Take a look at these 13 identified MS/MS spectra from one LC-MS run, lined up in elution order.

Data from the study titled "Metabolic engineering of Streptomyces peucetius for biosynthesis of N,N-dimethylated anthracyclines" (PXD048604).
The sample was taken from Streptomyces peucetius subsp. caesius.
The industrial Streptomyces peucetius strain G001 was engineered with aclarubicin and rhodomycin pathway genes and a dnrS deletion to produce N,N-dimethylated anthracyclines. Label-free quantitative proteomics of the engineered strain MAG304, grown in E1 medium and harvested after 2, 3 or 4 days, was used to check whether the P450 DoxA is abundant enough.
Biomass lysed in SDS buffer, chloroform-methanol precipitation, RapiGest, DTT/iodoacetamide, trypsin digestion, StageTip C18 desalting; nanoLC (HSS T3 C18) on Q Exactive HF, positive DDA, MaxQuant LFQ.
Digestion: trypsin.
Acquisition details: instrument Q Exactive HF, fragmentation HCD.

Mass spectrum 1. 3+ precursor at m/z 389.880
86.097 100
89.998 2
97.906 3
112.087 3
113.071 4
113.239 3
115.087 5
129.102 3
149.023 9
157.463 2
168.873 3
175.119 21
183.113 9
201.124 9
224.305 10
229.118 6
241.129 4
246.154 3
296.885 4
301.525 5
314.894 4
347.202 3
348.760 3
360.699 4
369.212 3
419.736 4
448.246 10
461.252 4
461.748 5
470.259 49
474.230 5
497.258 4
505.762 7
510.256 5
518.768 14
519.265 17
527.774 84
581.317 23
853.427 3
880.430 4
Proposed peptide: IDTTRPHTAR [firm]
Modified residues: none; Observed mass: 1166.618 Da
Fragment annotation: 86.097 = imm L/I, 112.087 = imm R-NH3, 175.119 = y(1), 201.124 = a(2), 229.118 = b(2), 246.154 = y(2), 347.202 = y(3), 360.699 = y(6)-NH3++, 369.212 = y(6)++, 419.736 = y(7)++, 461.252 = y(8)-H2O++, 461.748 = b(8)++, 470.259 = y(8)++, 474.230 = int(DTTR), 497.258 = b(9)++, 518.768 = y(9)-H2O++, 519.265 = y(9)-NH3++, 527.774 = y(9)++, 581.317 = y(5)

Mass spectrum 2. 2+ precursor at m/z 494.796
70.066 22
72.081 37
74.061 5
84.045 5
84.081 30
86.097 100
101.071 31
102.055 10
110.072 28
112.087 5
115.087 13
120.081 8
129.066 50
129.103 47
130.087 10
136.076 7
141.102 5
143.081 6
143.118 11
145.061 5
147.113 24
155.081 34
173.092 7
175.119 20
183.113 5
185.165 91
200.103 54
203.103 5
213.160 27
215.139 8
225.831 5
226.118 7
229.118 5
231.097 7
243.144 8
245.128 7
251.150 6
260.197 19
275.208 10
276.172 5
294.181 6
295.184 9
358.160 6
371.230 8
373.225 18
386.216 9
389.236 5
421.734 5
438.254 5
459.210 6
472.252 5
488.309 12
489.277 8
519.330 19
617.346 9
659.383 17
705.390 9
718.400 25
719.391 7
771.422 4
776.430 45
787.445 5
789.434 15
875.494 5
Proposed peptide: LVAGEPFKK [firm]
Modified residues: none; Observed mass: 987.577 Da
Fragment annotation: 70.066 = imm P, 72.081 = imm V, 84.045 = imm E-H2O, 84.081 = imm K-NH3, 86.097 = imm L/I, 102.055 = imm E, 120.081 = imm F, 129.103 = y(1)-H2O, 130.087 = y(1)-NH3, 147.113 = y(1), 185.165 = a(2), 213.160 = b(2), 275.208 = y(2), 373.225 = int(PFK), 438.254 = y(8)++, 519.330 = y(4), 705.390 = y(6), 776.430 = y(7), 875.494 = y(8)

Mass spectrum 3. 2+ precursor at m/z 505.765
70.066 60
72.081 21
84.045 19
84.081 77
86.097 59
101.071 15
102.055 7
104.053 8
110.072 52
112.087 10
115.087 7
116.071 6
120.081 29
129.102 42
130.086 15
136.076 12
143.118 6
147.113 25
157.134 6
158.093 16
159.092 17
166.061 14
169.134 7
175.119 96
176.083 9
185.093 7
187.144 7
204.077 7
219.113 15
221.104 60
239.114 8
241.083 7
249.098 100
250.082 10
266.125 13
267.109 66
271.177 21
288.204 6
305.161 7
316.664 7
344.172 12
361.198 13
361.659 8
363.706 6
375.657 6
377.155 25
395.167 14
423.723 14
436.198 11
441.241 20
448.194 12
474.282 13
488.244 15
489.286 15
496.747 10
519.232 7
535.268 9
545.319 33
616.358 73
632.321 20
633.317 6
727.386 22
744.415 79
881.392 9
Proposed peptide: EHQAALWR [firm]
Modified residues: none; Protein match: Dihydropyrimidinase (hydA, A0ABY6IEL8); Location: 301-308; Organism: Streptomyces peucetius; Observed mass: 1009.515 Da
Fragment annotation: 84.045 = imm E-H2O, 86.097 = imm L/I, 101.071 = imm Q, 102.055 = a(1), 110.072 = imm H, 112.087 = imm R-NH3, 158.093 = y(1)-NH3, 159.092 = imm W, 175.119 = y(1), 239.114 = a(2), 249.098 = b(2)-H2O, 266.125 = int(HQ), 267.109 = b(2), 316.664 = b(6)-H2O++, 344.172 = y(2)-NH3, 361.198 = y(2), 377.155 = b(3)-H2O, 395.167 = b(3), 441.241 = y(7)++, 448.194 = b(4)-H2O, 474.282 = y(3), 519.232 = b(5)-H2O, 545.319 = y(4), 616.358 = y(5), 632.321 = b(6)-H2O, 727.386 = y(6)-NH3, 744.415 = y(6)

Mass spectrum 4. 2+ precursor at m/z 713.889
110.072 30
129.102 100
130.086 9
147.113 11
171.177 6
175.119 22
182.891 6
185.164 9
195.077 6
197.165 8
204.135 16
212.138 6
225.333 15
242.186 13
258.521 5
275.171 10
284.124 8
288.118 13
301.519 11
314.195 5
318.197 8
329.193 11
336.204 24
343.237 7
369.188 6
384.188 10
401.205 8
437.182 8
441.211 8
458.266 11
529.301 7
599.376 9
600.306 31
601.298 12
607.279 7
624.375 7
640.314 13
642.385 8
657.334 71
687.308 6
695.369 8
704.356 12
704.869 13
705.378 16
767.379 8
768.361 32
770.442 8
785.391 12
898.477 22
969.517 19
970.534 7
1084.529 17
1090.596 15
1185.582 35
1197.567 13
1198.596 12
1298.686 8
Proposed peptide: KLTDALQGPGGNAGK [firm]
Modified residues: none; Protein match: Translation initiation factor IF-2 (infB, A0ABY6IDD9); Location: 45-59; Organism: Streptomyces peucetius; Observed mass: 1425.763 Da
Fragment annotation: 129.102 = y(1)-H2O, 130.086 = y(1)-NH3, 147.113 = y(1), 204.135 = y(2), 242.186 = b(2), 275.171 = y(3), 288.118 = int(TDA), 343.237 = b(3), 401.205 = int(LTDA), 458.266 = b(4), 529.301 = b(5), 600.306 = y(7), 624.375 = b(6)-H2O, 640.314 = y(8)-NH3, 642.385 = b(6), 657.334 = y(8), 704.869 = parent-H2O++, 705.378 = parent-NH3++, 768.361 = y(9)-NH3, 770.442 = b(7), 785.391 = y(9), 898.477 = y(10), 969.517 = y(11), 1084.529 = y(12), 1185.582 = y(13), 1298.686 = y(14)

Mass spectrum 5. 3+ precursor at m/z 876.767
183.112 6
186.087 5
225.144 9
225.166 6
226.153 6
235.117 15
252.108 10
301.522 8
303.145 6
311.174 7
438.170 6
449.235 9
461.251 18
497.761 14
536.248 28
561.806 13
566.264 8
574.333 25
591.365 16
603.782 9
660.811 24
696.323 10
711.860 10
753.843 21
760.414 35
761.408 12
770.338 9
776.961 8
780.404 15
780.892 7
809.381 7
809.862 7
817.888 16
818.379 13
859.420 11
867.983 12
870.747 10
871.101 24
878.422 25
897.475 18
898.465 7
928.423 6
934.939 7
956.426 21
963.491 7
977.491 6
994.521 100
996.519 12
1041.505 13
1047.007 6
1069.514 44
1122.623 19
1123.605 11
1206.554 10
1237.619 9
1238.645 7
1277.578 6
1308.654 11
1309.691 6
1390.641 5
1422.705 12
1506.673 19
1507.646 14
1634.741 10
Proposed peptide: YRTDSFWLHNADKPHWIASQR [firm]
Modified residues: none; Protein match: Immune inhibitor A (OGH68_13245, A0ABY6I6I0); Location: 733-753; Organism: Streptomyces peucetius; Observed mass: 2627.279 Da
Fragment annotation: 186.087 = int(NA), 226.153 = int(KP), 235.117 = int(PH), 252.108 = int(HN), 303.145 = b(2)-NH3, 438.170 = int(HNAD), 449.235 = y(7)++, 461.251 = y(4), 497.761 = y(8)++, 536.248 = b(4), 561.806 = y(9)++, 574.333 = y(5), 603.782 = b(9)++, 660.811 = b(10)++, 696.323 = b(11)++, 711.860 = y(12)++, 753.843 = b(12)++, 760.414 = y(6), 770.338 = b(6), 780.404 = y(13)++, 809.381 = b(13)-NH3++, 817.888 = b(13)++, 870.747 = parent-H2O+++, 871.101 = parent-NH3+++, 897.475 = y(7), 928.423 = a(7), 934.939 = b(15)++, 956.426 = b(7), 977.491 = y(8)-NH3, 994.521 = y(8), 1047.007 = y(17)++, 1069.514 = b(8), 1122.623 = y(9), 1206.554 = b(9), 1237.619 = y(10), 1422.705 = y(12), 1506.673 = b(12), 1634.741 = b(13)

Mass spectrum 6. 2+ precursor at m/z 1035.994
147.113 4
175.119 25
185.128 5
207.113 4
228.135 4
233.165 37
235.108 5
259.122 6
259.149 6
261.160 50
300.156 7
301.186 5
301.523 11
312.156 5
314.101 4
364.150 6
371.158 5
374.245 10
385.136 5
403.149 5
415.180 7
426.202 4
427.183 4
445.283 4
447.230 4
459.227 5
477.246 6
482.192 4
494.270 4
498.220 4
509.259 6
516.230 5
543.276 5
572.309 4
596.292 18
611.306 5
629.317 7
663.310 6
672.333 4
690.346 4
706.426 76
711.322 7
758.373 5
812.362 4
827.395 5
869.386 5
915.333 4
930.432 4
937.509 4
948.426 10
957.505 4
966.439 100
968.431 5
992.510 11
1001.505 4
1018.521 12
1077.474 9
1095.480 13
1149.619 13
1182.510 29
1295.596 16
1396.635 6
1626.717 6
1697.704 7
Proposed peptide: LFIADDTLSEPGTDSSSSTK [firm]
Modified residues: none; Observed mass: 2069.973 Da
Fragment annotation: 147.113 = y(1), 185.128 = int(IA), 233.165 = a(2), 261.160 = b(2), 300.156 = int(IAD), 371.158 = int(SEPG), 374.245 = b(3), 403.149 = int(ADDT), 415.180 = int(IADD), 445.283 = b(4), 509.259 = y(5), 596.292 = y(6), 711.322 = y(7), 758.373 = b(7)-H2O, 812.362 = y(8), 869.386 = y(9), 948.426 = y(10)-H2O, 966.439 = y(10), 1077.474 = y(11)-H2O, 1095.480 = y(11), 1182.510 = y(12), 1295.596 = y(13), 1396.635 = y(14), 1626.717 = y(16)

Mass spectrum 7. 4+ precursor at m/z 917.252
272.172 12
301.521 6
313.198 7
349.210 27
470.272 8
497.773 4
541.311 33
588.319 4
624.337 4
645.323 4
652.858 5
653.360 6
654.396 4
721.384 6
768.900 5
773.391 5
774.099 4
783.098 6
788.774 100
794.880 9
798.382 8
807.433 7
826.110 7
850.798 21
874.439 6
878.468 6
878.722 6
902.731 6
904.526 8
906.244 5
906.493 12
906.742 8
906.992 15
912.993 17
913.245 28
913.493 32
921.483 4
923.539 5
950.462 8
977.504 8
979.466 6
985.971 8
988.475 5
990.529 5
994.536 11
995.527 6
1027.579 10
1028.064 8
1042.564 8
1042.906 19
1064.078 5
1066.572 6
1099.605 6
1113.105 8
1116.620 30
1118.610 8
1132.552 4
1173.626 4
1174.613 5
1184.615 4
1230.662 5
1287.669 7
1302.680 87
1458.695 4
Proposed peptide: VGRIDLHLPDADGPRPAVVFVHGGPVPAEARPTPR [good]
Modified residues: none; Observed mass: 3664.979 Da
Fragment annotation: 272.172 = y(2), 313.198 = b(3), 349.210 = y(6)++, 470.272 = y(4), 497.773 = y(9)++, 541.311 = b(5), 624.337 = y(12)++, 652.858 = y(13)++, 653.360 = y(13)++ 13C, 654.396 = b(6), 721.384 = y(14)++, 788.774 = y(23)+++, 826.110 = b(24)+++, 850.798 = y(25)+++, 904.526 = b(8), 912.993 = parent-NH3++++, 913.245 = parent-NH3++++ 13C, 913.493 = parent-NH3++++ 13C2, 921.483 = y(27)+++, 977.504 = y(9)-NH3, 990.529 = b(29)+++, 994.536 = y(9), 1027.579 = y(20)++, 1042.564 = y(30)+++, 1042.906 = y(30)+++ 13C, 1099.605 = b(10)-NH3, 1113.105 = b(21)++, 1116.620 = b(10), 1118.610 = y(32)+++, 1173.626 = y(11)-NH3, 1230.662 = y(12)-NH3, 1287.669 = y(13)-NH3, 1302.680 = b(12)

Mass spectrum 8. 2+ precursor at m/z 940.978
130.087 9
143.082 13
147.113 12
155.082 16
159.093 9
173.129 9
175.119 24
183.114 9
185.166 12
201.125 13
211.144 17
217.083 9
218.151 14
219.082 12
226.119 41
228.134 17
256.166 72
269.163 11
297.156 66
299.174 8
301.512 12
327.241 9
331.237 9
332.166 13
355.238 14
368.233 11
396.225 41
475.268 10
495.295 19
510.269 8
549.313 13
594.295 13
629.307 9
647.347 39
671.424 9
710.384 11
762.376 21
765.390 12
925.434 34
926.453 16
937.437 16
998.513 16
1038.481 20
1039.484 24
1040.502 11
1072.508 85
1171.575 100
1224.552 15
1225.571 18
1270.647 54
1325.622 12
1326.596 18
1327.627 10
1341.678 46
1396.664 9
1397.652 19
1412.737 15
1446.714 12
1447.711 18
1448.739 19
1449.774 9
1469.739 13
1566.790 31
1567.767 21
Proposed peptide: VTNPGAAVVFYDTATAQR [firm]
Modified residues: none; Protein match: ABC transporter permease (OGH68_14375, A0ABY6I8I8); Location: 188-205; Organism: Streptomyces peucetius; Observed mass: 1879.941 Da
Fragment annotation: 143.082 = int(AA), 155.082 = int(PG), 173.129 = a(2), 175.119 = y(1), 183.114 = b(2)-H2O, 201.125 = b(2), 217.083 = int(DT), 226.119 = int(PGA), 297.156 = b(3)-H2O, 299.174 = int(GAAV), 396.225 = int(PGAAV), 475.268 = y(4), 495.295 = int(PGAAVV), 594.295 = b(7)-NH3, 647.347 = y(6), 710.384 = b(8), 762.376 = y(7), 925.434 = y(8), 1072.508 = y(9), 1171.575 = y(10), 1270.647 = y(11), 1341.678 = y(12), 1469.739 = y(14), 1566.790 = y(15)

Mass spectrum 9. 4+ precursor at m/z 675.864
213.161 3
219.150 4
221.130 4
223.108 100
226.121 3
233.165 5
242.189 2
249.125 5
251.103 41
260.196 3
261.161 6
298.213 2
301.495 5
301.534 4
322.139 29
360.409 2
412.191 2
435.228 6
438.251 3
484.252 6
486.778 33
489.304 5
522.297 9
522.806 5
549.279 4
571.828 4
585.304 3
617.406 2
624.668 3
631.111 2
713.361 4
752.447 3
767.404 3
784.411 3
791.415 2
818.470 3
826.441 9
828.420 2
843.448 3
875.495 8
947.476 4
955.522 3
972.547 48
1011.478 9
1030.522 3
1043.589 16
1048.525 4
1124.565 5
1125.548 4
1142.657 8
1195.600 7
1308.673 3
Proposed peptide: SYALLDENKYTFIVAPGSNKTQIK [good]
Modified residues: none; Protein match: Large ribosomal subunit protein uL23 (rplW, A0ABY6IDU2); Location: 27-50; Organism: Streptomyces peucetius; Observed mass: 2699.427 Da
Fragment annotation: 213.161 = int(IV), 221.130 = int(TF-CO), 223.108 = a(2), 226.121 = int(APG), 233.165 = int(FI-CO), 242.189 = y(2)-H2O, 249.125 = int(TF), 251.103 = b(2), 260.196 = y(2), 261.161 = int(FI), 298.213 = int(ALL), 322.139 = b(3), 435.228 = b(4), 438.251 = y(8)++, 484.252 = int(PGSNK), 486.778 = y(9)++, 489.304 = y(4), 522.297 = y(10)++, 571.828 = y(11)++, 585.304 = int(PGSNKT), 617.406 = y(5), 818.470 = y(7), 875.495 = y(8), 955.522 = y(9)-NH3, 972.547 = y(9), 1043.589 = y(10), 1142.657 = y(11)

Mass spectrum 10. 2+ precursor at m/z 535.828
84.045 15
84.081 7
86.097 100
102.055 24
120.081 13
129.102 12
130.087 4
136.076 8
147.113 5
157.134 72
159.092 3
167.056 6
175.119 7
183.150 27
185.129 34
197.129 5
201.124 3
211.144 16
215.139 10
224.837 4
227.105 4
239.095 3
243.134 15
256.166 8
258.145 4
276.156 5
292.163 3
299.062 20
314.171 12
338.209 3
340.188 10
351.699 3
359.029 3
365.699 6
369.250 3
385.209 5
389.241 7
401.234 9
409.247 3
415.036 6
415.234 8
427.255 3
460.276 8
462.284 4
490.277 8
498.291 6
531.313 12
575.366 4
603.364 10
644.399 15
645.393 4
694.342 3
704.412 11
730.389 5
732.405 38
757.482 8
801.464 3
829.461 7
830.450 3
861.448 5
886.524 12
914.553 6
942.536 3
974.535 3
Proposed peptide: AIEILAALEK [firm]
Modified residues: none; Protein match: Acyl carrier protein (OGH68_27405, A0ABY6IF62); Location: 45-54; Organism: Streptomyces peucetius; Observed mass: 1069.641 Da
Fragment annotation: 84.045 = imm E-H2O, 84.081 = imm K-NH3, 86.097 = imm L/I, 102.055 = imm E, 129.102 = y(1)-H2O, 130.087 = y(1)-NH3, 147.113 = y(1), 157.134 = a(2), 185.129 = b(2), 215.139 = int(IE-CO), 243.134 = int(IE), 256.166 = int(LAA), 258.145 = y(2)-H2O, 276.156 = y(2), 314.171 = b(3), 369.250 = int(ILAA), 385.209 = int(AALE), 389.241 = y(3), 409.247 = b(4)-H2O, 427.255 = b(4), 460.276 = y(4), 531.313 = y(5), 644.399 = y(6), 757.482 = y(7), 886.524 = y(8)

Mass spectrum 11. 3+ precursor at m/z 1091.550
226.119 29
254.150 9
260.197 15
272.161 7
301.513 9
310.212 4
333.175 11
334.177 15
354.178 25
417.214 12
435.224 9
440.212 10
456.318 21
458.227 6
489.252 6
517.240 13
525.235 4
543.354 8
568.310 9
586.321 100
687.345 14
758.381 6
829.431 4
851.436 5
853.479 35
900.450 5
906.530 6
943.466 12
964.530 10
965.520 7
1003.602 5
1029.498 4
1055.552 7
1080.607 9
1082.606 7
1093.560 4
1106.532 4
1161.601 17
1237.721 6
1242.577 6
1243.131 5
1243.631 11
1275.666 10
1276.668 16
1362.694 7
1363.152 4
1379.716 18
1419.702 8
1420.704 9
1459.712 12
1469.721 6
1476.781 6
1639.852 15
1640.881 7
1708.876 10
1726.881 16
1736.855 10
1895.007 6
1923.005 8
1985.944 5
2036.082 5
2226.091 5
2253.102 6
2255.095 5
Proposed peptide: YGLTPQQYPDFAALRGDPSDNLPGIPGVGEK [good]
Modified residues: none; Protein match: DNA polymerase I (polA, A0ABY6I3S5); Location: 182-212; Organism: Streptomyces peucetius; Observed mass: 3271.628 Da
Fragment annotation: 254.150 = int(PGV), 272.161 = int(GLT), 333.175 = y(3), 334.177 = b(3), 354.178 = int(PQQ), 417.214 = b(4)-H2O, 435.224 = b(4), 440.212 = int(DNLP), 517.240 = int(PQQY), 568.310 = y(6)-H2O, 586.321 = y(6), 853.479 = y(9), 1055.552 = y(21)++, 1080.607 = y(11), 1161.601 = y(23)++, 1243.131 = y(24)++, 1243.631 = y(24)++ 13C, 1362.694 = y(14)-NH3, 1379.716 = y(14), 1419.702 = y(27)++

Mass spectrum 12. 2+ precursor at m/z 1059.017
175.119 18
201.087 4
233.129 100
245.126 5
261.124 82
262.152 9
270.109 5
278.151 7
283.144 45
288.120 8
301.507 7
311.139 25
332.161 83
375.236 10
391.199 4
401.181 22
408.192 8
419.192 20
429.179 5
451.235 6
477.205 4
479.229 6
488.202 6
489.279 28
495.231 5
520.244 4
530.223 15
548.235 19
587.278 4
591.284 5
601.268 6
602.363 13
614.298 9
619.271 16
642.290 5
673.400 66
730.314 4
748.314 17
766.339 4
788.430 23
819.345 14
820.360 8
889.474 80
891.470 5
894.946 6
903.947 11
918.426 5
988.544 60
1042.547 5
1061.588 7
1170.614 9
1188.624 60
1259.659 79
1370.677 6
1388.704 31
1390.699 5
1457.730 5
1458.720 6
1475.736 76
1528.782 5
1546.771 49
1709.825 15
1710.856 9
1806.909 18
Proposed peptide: FYPYASEAEAVTDALNLSR [firm]
Modified residues: none; Observed mass: 2116.019 Da
Fragment annotation: 175.119 = y(1), 201.087 = int(EA), 233.129 = int(YP-CO), 245.126 = y(2)-NH3, 261.124 = int(YP), 262.152 = y(2), 270.109 = int(ASE-H2O), 283.144 = a(2), 288.120 = int(ASE), 311.139 = b(2), 332.161 = int(PYA), 375.236 = y(3), 408.192 = b(3), 419.192 = int(PYAS), 489.279 = y(4), 548.235 = int(PYASE), 602.363 = y(5), 614.298 = a(5), 619.271 = int(PYASEA), 642.290 = b(5), 673.400 = y(6), 788.430 = y(7), 889.474 = y(8), 894.946 = y(17)-H2O++, 903.947 = y(17)++, 988.544 = y(9), 1042.547 = y(10)-NH3, 1170.614 = y(11)-H2O, 1188.624 = y(11), 1259.659 = y(12), 1388.704 = y(13), 1457.730 = y(14)-H2O, 1458.720 = y(14)-NH3, 1475.736 = y(14), 1546.771 = y(15), 1709.825 = y(16)

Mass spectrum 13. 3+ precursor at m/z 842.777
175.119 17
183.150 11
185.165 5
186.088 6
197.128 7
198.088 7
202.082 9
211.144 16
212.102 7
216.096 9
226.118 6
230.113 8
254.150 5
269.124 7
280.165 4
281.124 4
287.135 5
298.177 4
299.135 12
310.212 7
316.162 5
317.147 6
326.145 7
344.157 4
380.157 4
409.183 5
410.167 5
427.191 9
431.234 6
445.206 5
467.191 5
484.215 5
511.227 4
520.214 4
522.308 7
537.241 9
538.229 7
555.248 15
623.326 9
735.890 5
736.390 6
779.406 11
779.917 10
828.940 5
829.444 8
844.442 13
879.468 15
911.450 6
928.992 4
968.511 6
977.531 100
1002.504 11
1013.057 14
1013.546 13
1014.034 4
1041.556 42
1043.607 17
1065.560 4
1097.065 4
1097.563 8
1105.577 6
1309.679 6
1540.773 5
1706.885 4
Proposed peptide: TGGTQGAPVTVSGSPADVLGWLSGRR [good]
Modified residues: none; Observed mass: 2525.309 Da
Fragment annotation: 175.119 = y(1), 186.088 = int(QG), 197.128 = int(PV), 198.088 = b(3)-H2O, 212.102 = int(TQ-H2O), 216.096 = b(3), 226.118 = int(GAP), 230.113 = int(TQ), 269.124 = int(GTQ-H2O), 280.165 = int(PVT-H2O), 287.135 = int(GTQ), 298.177 = int(PVT), 299.135 = b(4)-H2O, 317.147 = b(4), 344.157 = int(GGTQ), 427.191 = b(5)-H2O, 445.206 = b(5), 484.215 = b(6)-H2O, 522.308 = y(9)++, 555.248 = b(7)-H2O, 735.890 = y(14)++, 736.390 = y(14)++ 13C, 779.406 = y(15)++, 828.940 = y(16)++, 829.444 = y(16)++ 13C, 879.468 = y(17)++, 928.992 = y(18)++, 968.511 = y(19)-H2O++, 977.531 = y(19)++, 1013.057 = y(20)++, 1041.556 = y(21)++, 1043.607 = y(9), 1097.065 = y(22)-NH3++, 1097.563 = y(22)-NH3++ 13C, 1105.577 = y(22)++, 1309.679 = y(12)-NH3, 1540.773 = y(15)-NH3